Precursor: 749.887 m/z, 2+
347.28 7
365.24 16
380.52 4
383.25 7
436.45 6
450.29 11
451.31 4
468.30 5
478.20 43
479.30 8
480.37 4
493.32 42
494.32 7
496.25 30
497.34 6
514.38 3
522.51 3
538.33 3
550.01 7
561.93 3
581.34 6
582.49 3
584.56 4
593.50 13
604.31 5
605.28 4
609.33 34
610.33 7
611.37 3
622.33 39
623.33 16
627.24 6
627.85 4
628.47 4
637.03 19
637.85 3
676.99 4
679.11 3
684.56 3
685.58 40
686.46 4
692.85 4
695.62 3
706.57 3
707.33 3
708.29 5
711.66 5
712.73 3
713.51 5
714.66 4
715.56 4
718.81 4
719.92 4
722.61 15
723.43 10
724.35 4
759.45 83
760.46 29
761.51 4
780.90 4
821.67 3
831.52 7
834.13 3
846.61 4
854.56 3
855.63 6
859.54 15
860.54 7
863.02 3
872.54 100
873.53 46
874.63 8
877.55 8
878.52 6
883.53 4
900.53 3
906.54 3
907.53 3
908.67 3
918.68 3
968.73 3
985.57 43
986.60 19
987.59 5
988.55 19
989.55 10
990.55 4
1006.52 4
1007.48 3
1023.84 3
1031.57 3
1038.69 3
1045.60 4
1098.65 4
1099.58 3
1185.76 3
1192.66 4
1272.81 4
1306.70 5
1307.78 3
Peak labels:
- 493.32: y4
- 622.33: y5 +E
- 759.45: y6 +H
- 872.54: y7 +L
- 985.57: y8 +I
- 1098.65: y9 +L
- 1185.76: y10 +S
- 593.50: y10++
- 1272.81: y11 +S
- 637.03: y11++
- 685.58: y12++ +P
- 514.38: b5
- 877.55: b8 +ILH
- 1006.52: b9 +E
- 604.31: y5-H2O
- 854.56: y7-H2O
- 383.25: b4-H2O
- 496.25: b5-H2O
- 609.33: b6-H2O
- 722.61: b7-H2O
- 859.54: b8-H2O
- 988.55: b9-H2O
- 1045.60: b10-H2O
- 1192.66: b11-H2O
- 1306.70: b12-H2O
- 494.32: y4 M+1
- 497.34: b5-H2O M+1
- 610.33: b6-H2O M+1
- 623.33: y5 M+1
- 760.46: y6 M+1
- 860.54: b8-H2O M+1
- 873.53: y7 M+1
- 986.60: y8 M+1
- 989.55: b9-H2O M+1
- 1099.58: y9 M+1
Putative peptide: EPSSLILHEGFNR
Chance of being right: 0.99
Elemental formula: C66H103N19O21; Calculated mass: 1497.7576 Da; Explained intensity: 68%; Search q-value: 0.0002; Protein match: Granzyme M (PRSS55, A0A8V0YC27); Location: 172-184; Taxon: Gallus gallus; Neutral mass: 1497.759 Da; Residues whose order the peaks leave open: G10-R13

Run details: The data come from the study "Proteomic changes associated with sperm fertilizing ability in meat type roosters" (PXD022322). The origin of the sample is Gallus gallus. Experimental condition: material: spermatozoa. The proteins underwent trypsin digestion. Spectrometer: LTQ Orbitrap Velos. Expect fragment mass errors of up to 0.5 m/z.